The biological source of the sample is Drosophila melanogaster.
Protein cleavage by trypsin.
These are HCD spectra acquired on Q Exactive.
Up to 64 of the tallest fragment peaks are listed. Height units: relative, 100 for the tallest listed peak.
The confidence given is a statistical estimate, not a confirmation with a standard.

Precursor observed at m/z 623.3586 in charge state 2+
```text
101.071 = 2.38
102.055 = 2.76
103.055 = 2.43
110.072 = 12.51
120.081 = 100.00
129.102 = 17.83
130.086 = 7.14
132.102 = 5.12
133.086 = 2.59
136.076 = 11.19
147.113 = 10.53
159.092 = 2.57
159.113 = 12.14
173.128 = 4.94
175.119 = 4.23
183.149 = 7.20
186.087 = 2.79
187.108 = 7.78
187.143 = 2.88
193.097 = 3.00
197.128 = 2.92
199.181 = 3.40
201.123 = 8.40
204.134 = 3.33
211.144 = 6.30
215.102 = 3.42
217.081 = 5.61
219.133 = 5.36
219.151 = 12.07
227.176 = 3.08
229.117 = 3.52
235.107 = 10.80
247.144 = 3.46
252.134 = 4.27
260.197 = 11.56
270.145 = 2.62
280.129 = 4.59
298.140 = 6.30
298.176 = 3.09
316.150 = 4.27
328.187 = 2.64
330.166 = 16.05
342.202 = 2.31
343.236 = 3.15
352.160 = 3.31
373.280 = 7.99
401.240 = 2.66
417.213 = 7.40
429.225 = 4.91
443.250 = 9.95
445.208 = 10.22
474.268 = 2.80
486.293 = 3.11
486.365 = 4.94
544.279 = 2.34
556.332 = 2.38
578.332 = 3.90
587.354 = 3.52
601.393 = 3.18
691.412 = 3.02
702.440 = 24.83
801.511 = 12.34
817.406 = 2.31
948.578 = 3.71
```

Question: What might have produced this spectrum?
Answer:
#1 (pyro)-QSVFVTDIILK [0.99]

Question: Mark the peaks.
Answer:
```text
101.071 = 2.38 imm Q
102.055 = 2.76 n/a
103.055 = 2.43 n/a
110.072 = 12.51 n/a
120.081 = 100.00 imm F
129.102 = 17.83 y(1)-18
130.086 = 7.14 y(1)-17
132.102 = 5.12 n/a
133.086 = 2.59 n/a
136.076 = 11.19 n/a
147.113 = 10.53 y(1)
159.092 = 2.57 n/a
159.113 = 12.14 internal SV-28
173.128 = 4.94 internal VT-28
175.119 = 4.23 n/a
183.149 = 7.20 n/a
186.087 = 2.79 n/a
187.108 = 7.78 internal SV
187.143 = 2.88 n/a
193.097 = 3.00 n/a
197.128 = 2.92 n/a
199.181 = 3.40 internal II-28
201.123 = 8.40 internal VT
204.134 = 3.33 n/a
211.144 = 6.30 n/a
215.102 = 3.42 n/a
217.081 = 5.61 internal TD
219.133 = 5.36 n/a
219.151 = 12.07 internal VF-28
227.176 = 3.08 internal II
229.117 = 3.52 internal DI
235.107 = 10.80 n/a
247.144 = 3.46 internal VF
252.134 = 4.27 n/a
260.197 = 11.56 y(2)
270.145 = 2.62 a(3)
280.129 = 4.59 b(3)-18
298.140 = 6.30 b(3)
298.176 = 3.09 n/a
316.150 = 4.27 internal VTD
328.187 = 2.64 n/a
330.166 = 16.05 internal TDI
342.202 = 2.31 internal DII
343.236 = 3.15 n/a
352.160 = 3.31 n/a
373.280 = 7.99 y(3)
401.240 = 2.66 n/a
417.213 = 7.40 a(4)
429.225 = 4.91 n/a
443.250 = 9.95 internal TDII
445.208 = 10.22 b(4)
474.268 = 2.80 n/a
486.293 = 3.11 n/a
486.365 = 4.94 y(4)
544.279 = 2.34 b(5)
556.332 = 2.38 n/a
578.332 = 3.90 n/a
587.354 = 3.52 n/a
601.393 = 3.18 y(5)
691.412 = 3.02 n/a
702.440 = 24.83 y(6)
801.511 = 12.34 y(7)
817.406 = 2.31 n/a
948.578 = 3.71 y(8)
```

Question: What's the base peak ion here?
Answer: m/z 120.081, ion imm F, the immonium ion of phenylalanine.

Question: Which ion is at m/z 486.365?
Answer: The annotation at m/z 486.365 is y(4), which stands for the last 4 residues (IILK), charge 1+.

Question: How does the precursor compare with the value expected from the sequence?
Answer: m/z calculated: 623.3581. Resulting error: +0.8 ppm.